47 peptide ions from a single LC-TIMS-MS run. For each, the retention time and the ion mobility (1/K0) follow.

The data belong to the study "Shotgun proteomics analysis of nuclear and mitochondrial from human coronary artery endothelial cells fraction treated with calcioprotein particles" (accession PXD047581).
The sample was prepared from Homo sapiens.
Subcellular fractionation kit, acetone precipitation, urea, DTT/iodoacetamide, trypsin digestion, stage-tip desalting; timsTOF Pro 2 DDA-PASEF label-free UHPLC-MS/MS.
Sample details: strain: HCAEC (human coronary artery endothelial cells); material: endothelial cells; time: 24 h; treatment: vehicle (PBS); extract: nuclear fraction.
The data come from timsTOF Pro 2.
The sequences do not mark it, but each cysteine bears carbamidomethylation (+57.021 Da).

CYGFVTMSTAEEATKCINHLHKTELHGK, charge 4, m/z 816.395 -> 1/K0 1.014, RT 29.7 min
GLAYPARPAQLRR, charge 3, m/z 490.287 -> 1/K0 0.788, RT 13.8 min
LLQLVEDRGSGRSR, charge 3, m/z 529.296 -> 1/K0 0.833, RT 14.6 min
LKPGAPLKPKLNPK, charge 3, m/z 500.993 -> 1/K0 0.869, RT 11.2 min
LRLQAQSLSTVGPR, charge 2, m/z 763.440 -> 1/K0 1.065, RT 22.2 min
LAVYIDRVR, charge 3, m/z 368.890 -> 1/K0 0.733, RT 20.1 min
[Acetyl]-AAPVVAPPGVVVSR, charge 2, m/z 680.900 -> 1/K0 0.987, RT 39.3 min
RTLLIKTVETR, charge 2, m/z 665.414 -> 1/K0 0.975, RT 13.5 min
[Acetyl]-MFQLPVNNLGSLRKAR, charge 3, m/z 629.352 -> 1/K0 0.866, RT 42.8 min
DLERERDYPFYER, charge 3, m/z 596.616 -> 1/K0 0.841, RT 19.8 min
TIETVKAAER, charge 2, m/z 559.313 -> 1/K0 0.929, RT 8.9 min
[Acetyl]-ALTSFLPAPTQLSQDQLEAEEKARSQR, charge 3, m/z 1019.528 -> 1/K0 1.051, RT 45.9 min
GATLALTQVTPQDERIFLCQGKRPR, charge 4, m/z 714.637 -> 1/K0 0.943, RT 32.6 min
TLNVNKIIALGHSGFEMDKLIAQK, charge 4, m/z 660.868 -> 1/K0 0.907, RT 43.0 min
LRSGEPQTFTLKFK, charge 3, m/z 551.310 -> 1/K0 0.872, RT 22.4 min
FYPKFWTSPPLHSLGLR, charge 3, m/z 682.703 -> 1/K0 0.910, RT 42.0 min
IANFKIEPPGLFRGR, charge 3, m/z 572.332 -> 1/K0 0.867, RT 33.0 min
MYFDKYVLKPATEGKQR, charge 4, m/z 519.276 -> 1/K0 0.846, RT 22.4 min
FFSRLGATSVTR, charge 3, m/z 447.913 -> 1/K0 0.742, RT 19.8 min
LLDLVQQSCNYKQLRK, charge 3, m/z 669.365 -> 1/K0 0.895, RT 23.4 min
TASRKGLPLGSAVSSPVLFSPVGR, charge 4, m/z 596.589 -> 1/K0 0.900, RT 36.4 min
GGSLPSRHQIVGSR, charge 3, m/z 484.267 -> 1/K0 0.792, RT 9.2 min
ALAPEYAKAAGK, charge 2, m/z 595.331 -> 1/K0 0.934, RT 10.9 min
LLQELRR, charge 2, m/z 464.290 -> 1/K0 0.819, RT 12.2 min
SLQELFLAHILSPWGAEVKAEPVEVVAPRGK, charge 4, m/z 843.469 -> 1/K0 1.078, RT 50.3 min
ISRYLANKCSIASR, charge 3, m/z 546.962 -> 1/K0 0.815, RT 11.0 min
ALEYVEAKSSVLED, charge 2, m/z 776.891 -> 1/K0 1.042, RT 28.6 min
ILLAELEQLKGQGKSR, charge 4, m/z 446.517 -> 1/K0 0.802, RT 28.3 min
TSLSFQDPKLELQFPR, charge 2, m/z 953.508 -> 1/K0 1.194, RT 41.5 min
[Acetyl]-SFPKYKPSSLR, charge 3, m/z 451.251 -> 1/K0 0.818, RT 19.1 min
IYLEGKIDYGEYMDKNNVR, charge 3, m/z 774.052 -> 1/K0 0.980, RT 29.1 min
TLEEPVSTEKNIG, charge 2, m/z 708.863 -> 1/K0 0.974, RT 18.8 min
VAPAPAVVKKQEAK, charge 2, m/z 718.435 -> 1/K0 1.066, RT 8.4 min
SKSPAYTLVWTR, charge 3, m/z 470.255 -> 1/K0 0.753, RT 25.3 min
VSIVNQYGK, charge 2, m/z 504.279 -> 1/K0 0.865, RT 14.8 min
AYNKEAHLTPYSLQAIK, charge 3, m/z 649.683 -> 1/K0 0.890, RT 22.3 min
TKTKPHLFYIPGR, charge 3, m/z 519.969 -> 1/K0 0.870, RT 16.3 min
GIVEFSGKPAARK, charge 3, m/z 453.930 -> 1/K0 0.757, RT 11.4 min
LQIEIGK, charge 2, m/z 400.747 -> 1/K0 0.757, RT 21.8 min
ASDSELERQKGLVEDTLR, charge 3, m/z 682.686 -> 1/K0 0.908, RT 22.2 min
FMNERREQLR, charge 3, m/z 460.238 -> 1/K0 0.735, RT 8.8 min
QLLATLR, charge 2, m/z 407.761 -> 1/K0 0.799, RT 21.6 min
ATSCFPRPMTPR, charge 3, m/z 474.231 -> 1/K0 0.784, RT 16.1 min
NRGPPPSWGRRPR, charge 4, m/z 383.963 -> 1/K0 0.692, RT 8.1 min
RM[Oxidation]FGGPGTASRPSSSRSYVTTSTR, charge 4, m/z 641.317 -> 1/K0 0.910, RT 10.7 min
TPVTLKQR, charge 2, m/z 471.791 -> 1/K0 0.840, RT 8.4 min
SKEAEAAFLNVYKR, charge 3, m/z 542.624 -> 1/K0 0.860, RT 20.3 min